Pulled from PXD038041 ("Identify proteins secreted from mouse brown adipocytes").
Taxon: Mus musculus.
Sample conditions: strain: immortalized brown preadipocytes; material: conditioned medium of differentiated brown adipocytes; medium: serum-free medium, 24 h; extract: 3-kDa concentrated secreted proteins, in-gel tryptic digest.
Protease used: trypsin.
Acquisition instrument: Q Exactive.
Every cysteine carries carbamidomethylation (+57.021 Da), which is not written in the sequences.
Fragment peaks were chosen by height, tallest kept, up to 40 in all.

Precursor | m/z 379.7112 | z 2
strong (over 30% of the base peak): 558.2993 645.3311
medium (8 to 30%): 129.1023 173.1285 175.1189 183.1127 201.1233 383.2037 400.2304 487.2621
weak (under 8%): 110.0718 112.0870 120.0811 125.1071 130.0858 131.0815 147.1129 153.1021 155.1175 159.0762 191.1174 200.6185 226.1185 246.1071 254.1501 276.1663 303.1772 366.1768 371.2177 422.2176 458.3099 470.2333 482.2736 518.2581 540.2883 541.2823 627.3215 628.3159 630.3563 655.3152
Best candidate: ISASPQR
Confidence: firm
Modified residues: none
Elemental formula: C31H55N11O11
Theoretical neutral mass: 757.4083 Da
Error: -0.5 ppm
Intensity explained: 84%
Labelled peaks: {"112.0870": "imm R-NH3", "131.0815": "SA-CO internal", "159.0762": "SA internal", "173.1285": "a2", "175.1189": "y1", "183.1127": "b2-H2O", "201.1233": "b2", "226.1185": "PQ internal", "246.1071": "SAS internal", "254.1501": "b3-H2O", "303.1772": "y2", "383.2037": "y3-NH3", "400.2304": "y3", "470.2333": "y4-NH3", "487.2621": "y4", "540.2883": "y5-H2O", "558.2993": "y5", "627.3215": "y6-H2O", "645.3311": "y6"}